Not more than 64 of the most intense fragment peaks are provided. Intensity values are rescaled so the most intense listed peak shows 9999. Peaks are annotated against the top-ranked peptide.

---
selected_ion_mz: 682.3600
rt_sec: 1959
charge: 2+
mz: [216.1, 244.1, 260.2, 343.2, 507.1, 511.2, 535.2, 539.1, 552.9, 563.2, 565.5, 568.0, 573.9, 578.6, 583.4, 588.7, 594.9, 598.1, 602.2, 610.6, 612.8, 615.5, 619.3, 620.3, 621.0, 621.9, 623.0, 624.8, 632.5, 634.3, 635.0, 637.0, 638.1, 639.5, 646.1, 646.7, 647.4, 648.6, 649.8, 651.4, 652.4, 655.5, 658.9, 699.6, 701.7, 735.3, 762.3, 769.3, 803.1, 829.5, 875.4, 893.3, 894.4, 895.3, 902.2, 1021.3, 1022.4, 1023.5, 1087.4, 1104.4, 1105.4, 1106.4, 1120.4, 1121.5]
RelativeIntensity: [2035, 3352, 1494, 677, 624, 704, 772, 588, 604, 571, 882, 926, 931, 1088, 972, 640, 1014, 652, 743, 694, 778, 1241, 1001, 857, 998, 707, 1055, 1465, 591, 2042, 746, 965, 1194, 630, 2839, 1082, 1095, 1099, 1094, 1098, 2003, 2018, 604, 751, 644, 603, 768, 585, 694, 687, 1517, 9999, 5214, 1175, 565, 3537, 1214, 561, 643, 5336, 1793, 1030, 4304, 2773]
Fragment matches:
m/z 260.2: y2
m/z 893.3: y8
m/z 1021.3: y9
m/z 511.2: y9^2
m/z 1120.4: y10
m/z 244.1: b2
m/z 343.2: b3
m/z 568.0: b5
m/z 769.3: b7
m/z 1104.4: b10
m/z 875.4: y8-H2O
m/z 1087.4: b10-NH3
m/z 216.1: a2
m/z 894.4: y8 isotope
m/z 1022.4: y9 isotope
m/z 1105.4: b10 isotope
m/z 1121.5: y10 isotope
Top candidate: [+57.0215]-SVVKPNSYGDIK, probability 80%

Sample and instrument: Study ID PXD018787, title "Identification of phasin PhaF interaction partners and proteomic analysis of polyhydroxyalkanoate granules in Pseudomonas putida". The sample under study is from Pseudomonas putida KT2440. Experimental condition: strain: KT2440; material: PHA granules; medium: M63 nitrogen-limited minimal medium with 15 mM sodium octanoate; time: 24 hours; extract: glycerol gradient granule isolation. Proteolysis: trypsin. Instrument: LTQ Orbitrap Velos (fragmentation by CID). Fragment tolerance: 0.5 m/z.